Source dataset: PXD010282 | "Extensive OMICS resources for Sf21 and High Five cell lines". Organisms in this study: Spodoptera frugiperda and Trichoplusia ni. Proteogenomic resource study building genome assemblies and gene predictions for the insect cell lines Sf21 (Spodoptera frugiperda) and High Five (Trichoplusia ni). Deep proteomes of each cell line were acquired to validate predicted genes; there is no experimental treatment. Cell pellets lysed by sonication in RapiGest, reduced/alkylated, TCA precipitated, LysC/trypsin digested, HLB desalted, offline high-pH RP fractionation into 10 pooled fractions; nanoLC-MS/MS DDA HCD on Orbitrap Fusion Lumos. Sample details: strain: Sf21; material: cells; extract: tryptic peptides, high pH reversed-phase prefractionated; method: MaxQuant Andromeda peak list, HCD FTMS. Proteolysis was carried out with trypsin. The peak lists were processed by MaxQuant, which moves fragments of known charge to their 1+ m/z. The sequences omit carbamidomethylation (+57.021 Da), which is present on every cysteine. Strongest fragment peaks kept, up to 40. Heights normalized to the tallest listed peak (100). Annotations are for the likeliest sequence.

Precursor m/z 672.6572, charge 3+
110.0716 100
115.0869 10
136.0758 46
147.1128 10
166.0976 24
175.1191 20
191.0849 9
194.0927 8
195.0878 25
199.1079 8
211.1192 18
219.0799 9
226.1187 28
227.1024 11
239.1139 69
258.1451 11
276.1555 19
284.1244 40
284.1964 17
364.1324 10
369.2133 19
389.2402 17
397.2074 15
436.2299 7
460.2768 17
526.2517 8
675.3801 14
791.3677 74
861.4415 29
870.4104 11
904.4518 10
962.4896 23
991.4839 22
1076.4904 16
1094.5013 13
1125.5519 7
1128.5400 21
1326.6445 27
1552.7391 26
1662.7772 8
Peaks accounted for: 175.1191 = y1 +R; 436.2299 = y3 +FN; 791.3677 = y6 +PEE; 904.4518 = y7 +I; 991.4839 = y8 +S; 1128.5400 = y9 +H; 1326.6445 = y11 +PT; 1552.7391 = y13 +PE; 239.1139 = b2 +HT; 1662.7772 = y14-H2O; 870.4104 = b8-H2O; 1094.5013 = b10-H2O; 211.1192 = a2; 199.1079 = int(TP); 226.1187 = int(PQ); 227.1024 = int(PE); 110.0716 = immonium H
Top candidate: HTPQPEPTHSIPEEFNR, probability 0.99
Molecular formula: C88H130N26O29
Theoretical neutral mass: 2014.9497 Da
Matched intensity: 54%
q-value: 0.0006